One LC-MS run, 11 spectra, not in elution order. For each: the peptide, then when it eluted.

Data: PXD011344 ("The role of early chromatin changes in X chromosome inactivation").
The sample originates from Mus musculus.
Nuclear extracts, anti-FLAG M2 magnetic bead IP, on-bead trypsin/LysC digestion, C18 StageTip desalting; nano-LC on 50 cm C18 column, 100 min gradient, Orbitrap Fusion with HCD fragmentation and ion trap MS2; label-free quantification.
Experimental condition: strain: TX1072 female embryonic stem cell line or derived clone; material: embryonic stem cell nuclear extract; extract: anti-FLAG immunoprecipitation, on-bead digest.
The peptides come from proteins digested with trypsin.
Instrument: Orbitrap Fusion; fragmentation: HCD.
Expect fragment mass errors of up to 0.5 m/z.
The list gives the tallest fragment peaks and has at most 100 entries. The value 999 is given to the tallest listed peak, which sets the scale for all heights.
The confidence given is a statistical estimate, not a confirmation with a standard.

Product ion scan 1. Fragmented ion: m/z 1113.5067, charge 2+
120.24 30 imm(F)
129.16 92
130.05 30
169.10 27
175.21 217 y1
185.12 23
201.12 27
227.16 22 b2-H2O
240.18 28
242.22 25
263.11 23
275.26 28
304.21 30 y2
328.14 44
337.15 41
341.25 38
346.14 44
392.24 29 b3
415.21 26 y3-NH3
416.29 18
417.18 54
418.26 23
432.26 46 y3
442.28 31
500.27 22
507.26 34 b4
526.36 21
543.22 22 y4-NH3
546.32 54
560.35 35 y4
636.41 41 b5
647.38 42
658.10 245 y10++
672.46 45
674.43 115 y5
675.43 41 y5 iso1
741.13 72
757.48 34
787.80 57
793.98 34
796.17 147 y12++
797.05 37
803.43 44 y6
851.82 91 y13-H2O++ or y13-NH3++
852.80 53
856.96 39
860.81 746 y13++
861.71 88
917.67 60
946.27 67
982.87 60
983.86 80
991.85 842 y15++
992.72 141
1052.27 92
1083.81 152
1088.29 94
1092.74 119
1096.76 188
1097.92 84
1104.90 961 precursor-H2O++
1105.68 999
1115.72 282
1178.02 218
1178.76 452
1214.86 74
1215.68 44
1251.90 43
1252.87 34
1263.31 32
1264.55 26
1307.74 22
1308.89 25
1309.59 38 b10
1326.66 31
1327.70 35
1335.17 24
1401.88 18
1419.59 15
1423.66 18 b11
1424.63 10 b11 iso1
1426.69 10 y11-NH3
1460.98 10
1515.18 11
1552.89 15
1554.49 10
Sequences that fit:
1. (ac)-SDFDEFERQLNENKQER 99%
RT (min): 52.2

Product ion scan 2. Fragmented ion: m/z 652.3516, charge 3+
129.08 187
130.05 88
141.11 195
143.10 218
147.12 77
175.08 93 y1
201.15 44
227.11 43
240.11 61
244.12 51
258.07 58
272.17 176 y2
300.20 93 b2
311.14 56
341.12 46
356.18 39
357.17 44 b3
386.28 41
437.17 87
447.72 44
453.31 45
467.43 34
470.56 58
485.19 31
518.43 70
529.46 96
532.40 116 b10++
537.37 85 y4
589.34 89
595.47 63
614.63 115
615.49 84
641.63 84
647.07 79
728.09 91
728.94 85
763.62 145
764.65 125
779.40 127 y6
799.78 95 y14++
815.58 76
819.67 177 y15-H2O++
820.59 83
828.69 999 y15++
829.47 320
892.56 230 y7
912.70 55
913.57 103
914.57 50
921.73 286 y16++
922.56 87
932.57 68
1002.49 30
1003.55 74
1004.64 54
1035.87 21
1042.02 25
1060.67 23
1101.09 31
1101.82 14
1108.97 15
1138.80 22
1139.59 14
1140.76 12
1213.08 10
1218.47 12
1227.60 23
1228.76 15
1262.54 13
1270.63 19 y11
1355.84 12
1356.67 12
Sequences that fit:
1. LWGTARPGSHLLEQHPR 99%
RT (min): 14.7

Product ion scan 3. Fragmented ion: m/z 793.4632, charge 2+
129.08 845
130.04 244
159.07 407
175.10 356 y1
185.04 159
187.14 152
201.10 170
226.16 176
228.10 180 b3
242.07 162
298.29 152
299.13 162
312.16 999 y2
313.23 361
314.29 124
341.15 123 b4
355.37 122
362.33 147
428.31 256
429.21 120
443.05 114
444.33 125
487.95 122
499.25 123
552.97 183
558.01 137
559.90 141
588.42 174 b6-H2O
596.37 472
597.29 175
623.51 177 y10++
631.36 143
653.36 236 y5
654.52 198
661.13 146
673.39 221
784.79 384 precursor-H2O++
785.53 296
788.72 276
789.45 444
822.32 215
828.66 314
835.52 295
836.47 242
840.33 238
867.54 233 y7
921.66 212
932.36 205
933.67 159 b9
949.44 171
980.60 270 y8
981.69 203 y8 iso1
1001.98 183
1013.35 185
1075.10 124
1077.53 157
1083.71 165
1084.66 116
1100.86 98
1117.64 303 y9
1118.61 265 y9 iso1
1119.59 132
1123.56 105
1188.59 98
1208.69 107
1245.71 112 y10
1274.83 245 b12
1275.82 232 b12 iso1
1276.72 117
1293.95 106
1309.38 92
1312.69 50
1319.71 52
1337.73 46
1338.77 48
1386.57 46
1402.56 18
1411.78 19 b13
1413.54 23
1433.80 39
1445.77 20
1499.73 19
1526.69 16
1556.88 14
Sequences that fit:
1. LGGIKHLVDLLDHR 99%
RT (min): 46.9

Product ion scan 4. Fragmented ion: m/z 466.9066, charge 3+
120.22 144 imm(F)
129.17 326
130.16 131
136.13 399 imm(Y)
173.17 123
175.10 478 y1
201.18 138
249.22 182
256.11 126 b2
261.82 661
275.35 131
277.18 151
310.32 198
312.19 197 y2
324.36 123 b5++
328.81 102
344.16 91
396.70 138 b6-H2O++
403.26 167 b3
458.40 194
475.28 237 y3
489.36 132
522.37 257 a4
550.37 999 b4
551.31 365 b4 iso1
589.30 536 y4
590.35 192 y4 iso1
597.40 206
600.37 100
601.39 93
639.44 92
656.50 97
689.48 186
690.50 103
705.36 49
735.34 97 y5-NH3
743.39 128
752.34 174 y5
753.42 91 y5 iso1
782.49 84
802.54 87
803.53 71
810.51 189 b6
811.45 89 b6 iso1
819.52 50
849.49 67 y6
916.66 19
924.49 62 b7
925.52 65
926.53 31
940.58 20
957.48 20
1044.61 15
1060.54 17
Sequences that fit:
1. VRFFPYNYHR 99%
RT (min): 24.1

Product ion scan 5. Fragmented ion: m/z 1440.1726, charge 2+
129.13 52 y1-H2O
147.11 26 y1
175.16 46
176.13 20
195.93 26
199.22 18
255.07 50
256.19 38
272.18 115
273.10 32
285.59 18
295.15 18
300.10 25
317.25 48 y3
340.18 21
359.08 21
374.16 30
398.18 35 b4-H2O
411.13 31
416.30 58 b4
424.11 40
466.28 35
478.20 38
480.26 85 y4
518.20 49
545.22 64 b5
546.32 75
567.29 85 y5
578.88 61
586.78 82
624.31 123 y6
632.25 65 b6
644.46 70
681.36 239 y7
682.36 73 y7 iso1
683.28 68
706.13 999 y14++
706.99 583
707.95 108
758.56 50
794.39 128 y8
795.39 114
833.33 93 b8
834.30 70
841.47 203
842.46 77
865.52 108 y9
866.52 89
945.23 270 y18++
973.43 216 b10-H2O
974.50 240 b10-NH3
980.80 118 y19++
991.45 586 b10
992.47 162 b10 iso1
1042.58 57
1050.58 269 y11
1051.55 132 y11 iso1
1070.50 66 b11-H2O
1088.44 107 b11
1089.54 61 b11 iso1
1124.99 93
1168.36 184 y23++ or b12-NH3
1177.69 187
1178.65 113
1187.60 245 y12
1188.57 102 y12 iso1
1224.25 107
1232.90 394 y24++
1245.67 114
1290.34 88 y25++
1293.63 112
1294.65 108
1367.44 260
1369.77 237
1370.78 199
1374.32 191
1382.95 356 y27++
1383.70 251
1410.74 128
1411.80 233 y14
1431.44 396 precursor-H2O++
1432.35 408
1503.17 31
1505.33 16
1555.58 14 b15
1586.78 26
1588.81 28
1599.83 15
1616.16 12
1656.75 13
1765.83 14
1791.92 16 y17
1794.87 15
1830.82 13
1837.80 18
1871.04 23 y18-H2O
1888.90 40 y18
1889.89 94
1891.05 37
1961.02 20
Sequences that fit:
1. DGKDESSNSAPPPWSHHGQALGGSYGLK 99%
RT (min): 29.6

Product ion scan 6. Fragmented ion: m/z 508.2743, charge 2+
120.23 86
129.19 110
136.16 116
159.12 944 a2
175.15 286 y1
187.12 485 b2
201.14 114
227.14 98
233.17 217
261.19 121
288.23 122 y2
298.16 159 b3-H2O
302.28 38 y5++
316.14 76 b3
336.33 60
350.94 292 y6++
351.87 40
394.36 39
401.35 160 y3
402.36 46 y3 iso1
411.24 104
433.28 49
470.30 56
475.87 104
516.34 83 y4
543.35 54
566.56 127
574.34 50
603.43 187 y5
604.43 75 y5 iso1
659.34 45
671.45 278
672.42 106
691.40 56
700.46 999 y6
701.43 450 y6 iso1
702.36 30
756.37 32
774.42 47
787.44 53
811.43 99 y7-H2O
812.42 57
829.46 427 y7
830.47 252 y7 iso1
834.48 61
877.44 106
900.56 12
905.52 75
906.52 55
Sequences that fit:
1. SVEPSDLIR 99%
RT (min): 35.5

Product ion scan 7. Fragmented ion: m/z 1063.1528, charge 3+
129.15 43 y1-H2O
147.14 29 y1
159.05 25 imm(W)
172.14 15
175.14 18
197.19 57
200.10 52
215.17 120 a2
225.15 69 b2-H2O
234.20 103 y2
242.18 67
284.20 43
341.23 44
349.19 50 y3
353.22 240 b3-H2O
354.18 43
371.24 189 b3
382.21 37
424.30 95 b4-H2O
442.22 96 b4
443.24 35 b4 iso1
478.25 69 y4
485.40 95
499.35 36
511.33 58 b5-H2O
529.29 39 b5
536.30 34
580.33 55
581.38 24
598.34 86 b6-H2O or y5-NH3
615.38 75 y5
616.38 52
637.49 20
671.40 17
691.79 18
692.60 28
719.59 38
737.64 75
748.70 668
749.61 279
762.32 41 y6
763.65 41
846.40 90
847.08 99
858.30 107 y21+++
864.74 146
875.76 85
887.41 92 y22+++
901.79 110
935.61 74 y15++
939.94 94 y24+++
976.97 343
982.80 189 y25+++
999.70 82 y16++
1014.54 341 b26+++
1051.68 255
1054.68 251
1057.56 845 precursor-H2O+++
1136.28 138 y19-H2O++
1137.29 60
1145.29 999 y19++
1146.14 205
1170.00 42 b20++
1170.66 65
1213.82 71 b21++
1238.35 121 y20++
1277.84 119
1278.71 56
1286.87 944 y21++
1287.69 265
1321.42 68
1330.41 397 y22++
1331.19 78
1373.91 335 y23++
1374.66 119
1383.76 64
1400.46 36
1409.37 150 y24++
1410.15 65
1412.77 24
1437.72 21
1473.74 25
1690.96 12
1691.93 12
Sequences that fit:
1. ELQASSPWPGHQYRDQQTQTSFHEDSK 99%
RT (min): 25.3

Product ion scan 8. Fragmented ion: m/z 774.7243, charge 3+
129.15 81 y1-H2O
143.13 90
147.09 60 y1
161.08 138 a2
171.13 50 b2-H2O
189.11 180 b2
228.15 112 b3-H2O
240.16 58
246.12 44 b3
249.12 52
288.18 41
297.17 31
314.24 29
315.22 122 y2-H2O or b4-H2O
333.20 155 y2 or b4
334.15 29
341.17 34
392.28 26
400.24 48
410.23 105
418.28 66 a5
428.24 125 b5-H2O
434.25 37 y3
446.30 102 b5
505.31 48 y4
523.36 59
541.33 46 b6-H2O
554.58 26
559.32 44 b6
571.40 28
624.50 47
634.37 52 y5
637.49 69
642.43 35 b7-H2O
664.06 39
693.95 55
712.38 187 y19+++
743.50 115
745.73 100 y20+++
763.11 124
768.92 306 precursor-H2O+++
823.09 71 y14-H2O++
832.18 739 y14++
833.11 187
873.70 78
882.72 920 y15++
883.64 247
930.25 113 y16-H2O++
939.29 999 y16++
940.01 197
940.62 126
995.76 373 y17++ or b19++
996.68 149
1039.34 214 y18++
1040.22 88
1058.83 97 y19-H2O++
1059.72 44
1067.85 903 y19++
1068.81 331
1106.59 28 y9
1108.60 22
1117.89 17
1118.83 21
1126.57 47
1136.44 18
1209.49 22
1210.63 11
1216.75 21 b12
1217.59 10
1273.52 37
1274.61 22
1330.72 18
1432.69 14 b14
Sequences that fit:
1. STGSLLTPSRSESEKQEATWK 99%
RT (min): 15.9

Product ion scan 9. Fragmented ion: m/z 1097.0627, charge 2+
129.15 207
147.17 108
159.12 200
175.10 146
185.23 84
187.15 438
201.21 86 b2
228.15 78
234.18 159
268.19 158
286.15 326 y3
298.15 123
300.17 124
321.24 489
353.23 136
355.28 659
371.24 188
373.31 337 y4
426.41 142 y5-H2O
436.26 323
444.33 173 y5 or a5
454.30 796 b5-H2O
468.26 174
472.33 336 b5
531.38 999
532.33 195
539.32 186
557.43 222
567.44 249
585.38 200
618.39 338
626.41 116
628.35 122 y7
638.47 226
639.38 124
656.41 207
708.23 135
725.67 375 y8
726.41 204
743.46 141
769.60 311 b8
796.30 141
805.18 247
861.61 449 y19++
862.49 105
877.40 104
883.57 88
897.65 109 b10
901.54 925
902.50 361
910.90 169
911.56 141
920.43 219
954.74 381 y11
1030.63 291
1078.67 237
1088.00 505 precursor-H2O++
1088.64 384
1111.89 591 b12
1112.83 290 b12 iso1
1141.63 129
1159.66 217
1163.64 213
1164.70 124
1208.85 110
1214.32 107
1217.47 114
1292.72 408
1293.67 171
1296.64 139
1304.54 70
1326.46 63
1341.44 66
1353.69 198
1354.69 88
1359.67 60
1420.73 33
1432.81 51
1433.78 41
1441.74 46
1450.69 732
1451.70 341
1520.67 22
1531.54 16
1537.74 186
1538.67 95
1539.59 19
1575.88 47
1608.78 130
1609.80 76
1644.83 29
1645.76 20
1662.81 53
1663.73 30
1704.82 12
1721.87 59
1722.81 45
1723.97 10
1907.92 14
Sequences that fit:
1. CPAEAVTPAGLTKTGAPSPASLGP 98%
RT (min): 62.2

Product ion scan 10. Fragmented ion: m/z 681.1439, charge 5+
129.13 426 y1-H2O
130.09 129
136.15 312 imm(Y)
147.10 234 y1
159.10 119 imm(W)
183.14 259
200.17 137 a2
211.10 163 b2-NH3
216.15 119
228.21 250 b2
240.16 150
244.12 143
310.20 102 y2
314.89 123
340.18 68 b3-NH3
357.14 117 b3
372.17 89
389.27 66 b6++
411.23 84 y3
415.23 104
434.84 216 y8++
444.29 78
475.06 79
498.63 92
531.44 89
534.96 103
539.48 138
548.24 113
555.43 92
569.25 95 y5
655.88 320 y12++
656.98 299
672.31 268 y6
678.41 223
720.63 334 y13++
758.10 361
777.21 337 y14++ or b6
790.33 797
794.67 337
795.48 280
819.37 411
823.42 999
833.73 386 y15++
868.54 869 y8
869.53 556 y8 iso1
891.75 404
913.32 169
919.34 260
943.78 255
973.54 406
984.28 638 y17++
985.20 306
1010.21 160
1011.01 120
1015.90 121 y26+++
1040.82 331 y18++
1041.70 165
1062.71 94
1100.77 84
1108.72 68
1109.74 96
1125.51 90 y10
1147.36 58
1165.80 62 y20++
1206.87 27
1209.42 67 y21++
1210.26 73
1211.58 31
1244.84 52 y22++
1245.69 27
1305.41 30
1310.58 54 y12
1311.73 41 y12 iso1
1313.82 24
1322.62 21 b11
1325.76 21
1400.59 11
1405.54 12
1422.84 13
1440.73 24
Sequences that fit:
1. LNEQYEHASIHLWDLLEGKEKPVCGTTYK 99%
RT (min): 62.6

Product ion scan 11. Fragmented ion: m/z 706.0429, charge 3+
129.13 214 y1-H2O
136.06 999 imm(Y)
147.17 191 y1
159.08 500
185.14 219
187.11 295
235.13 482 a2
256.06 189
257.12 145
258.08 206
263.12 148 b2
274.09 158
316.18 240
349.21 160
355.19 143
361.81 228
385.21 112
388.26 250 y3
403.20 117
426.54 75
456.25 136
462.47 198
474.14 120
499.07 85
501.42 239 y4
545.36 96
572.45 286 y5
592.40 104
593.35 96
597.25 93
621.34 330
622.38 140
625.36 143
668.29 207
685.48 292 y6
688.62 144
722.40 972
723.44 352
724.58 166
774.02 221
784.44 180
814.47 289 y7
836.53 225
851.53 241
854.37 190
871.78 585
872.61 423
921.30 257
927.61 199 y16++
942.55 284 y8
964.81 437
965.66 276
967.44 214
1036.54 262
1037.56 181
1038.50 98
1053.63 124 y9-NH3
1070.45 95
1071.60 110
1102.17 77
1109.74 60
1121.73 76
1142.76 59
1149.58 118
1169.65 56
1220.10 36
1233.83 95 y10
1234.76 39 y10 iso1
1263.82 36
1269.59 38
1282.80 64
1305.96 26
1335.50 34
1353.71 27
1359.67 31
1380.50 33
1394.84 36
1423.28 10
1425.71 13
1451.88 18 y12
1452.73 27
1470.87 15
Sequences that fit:
1. VYPFASAFYQQELALLQK 99%
RT (min): 101.2